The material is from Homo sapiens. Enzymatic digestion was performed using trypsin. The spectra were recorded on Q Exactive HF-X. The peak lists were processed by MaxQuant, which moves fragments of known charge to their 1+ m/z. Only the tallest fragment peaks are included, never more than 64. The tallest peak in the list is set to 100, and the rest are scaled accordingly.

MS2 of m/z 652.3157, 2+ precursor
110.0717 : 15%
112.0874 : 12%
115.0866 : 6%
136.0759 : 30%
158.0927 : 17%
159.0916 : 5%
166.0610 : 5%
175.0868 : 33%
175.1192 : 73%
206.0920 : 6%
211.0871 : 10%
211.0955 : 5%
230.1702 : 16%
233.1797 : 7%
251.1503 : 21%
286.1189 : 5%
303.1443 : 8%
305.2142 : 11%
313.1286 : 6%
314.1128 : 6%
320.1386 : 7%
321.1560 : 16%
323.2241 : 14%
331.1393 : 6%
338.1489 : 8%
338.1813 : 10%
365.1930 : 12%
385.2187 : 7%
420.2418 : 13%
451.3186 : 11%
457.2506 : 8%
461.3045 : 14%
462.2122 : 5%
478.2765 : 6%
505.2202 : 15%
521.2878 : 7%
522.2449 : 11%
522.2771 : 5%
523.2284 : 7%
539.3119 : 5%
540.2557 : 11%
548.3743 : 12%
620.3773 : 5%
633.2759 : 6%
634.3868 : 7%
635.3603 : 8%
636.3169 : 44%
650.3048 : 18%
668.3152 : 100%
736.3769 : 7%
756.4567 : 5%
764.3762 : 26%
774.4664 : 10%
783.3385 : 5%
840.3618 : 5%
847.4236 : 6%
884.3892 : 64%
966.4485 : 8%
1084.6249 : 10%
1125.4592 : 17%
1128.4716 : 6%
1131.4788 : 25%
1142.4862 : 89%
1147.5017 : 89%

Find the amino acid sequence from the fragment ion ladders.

The precursor is at m/z 652.3157, its charge is 2+, and its neutral mass is 1302.617 Da.

Stepping through the y ions from the C-terminus, beginning from water plus a proton (19.018):
y1 175.1192: +156.1014 = R
y2 338.1813: +163.0621 = Y
y(n) 540.2557: +202.0744 = possibly A + M, or C + V, or D + S
y(n) 668.3152: +128.0595 = Q
y(n) 783.3385: +115.0233 = D
y(n) 884.3892: +101.0507 = T
Delta (MH+ - last y): 419.23 = D with the terminal +304.21

b series, read from the N-terminus, beginning at a proton (1.007):
b1 420.2418: +419.2345 = D with the terminal +304.21
b2 521.2878: +101.0460 = T
b3 636.3169: +115.0291 = D
b4 764.3762: +128.0593 = Q
b(n) 966.4485: +202.0723 = possibly A + M, or C + V, or D + S
Between the last b ion and the whole peptide (MH+ - H2O): 319.17 = possibly R + Y

Together the steps give (+304.21)-DTDQ<202.0723>YR, with each open stretch written as its mass.

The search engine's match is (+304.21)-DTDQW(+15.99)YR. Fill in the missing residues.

202.0723 = W(+15.99) (calculated 202.074)
The peptide's calculated mass is 1302.617 Da.

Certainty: 90%
Labelled peaks:
175.1192  y1
338.1813  y2
540.2557  y3
668.3152  y4
783.3385  y5
884.3892  y6
420.2418  b1
521.2878  b2
636.3169  b3
764.3762  b4
966.4485  b5
158.0927  y1-NH3
321.1560  y2-NH3
522.2449  y3-H2O
523.2284  y3-NH3
650.3048  y4-H2O
736.3769  a4
303.1443  int. QW(+15.99)-CO
331.1393  int. QW(+15.99)
112.0874  imm(R-NH3)
136.0759  imm(Y)
159.0916  imm(W)
305.2142  cleaved tag